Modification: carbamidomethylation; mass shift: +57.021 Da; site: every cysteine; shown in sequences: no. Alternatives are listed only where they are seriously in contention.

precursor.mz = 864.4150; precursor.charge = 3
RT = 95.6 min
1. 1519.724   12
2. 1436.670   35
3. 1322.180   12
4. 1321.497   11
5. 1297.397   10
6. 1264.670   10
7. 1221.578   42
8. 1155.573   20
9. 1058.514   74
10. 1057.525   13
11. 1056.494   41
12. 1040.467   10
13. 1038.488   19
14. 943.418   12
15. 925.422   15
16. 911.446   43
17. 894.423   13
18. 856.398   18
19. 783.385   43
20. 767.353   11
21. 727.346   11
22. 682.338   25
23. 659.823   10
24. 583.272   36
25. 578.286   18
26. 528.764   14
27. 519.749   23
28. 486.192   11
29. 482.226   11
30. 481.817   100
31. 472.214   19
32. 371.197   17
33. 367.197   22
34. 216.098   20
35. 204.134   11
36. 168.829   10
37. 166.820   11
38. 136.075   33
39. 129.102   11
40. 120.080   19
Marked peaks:
ion	m/z
y2 +GK	204.13
y3 +Y	367.20
y4 +D	482.23
y5 +T	583.27
y6 +V	682.34
y7 +T	783.39
y8 +Q	911.45
y9 +F	1058.51
y10 +Y	1221.58
y12 +SQ	1436.67
b3 +[Acetyl]-AKE	371.20
b6 +PCV	727.35
b7 +E	856.40
b8 +S	943.42
b8++	472.21
b9 +L	1056.49
b10 +V	1155.57
b10++	578.29
y1-H2O	129.10
y8-NH3	894.42
b8-H2O	925.42
b9-H2O	1038.49
b9-H2O++	519.75
internal-SQ	216.10
immonium F	120.08
immonium Y	136.08
Top hit: [Acetyl]-AKEPCVESLVSQYFQTVTDYGK
Probability: 0.99
Modifications: acetylation on the N-terminus; Elemental formula: C115H175N27O39S; Mass error: -1.1 ppm; Explained intensity: 73%; Cleavages seen: 15 of 21; Order taken from the database: A1-E3, P4-V6, S11-Q12, G21-K22

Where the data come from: Organism(s): Homo sapiens. Ion dissociation was performed by HCD.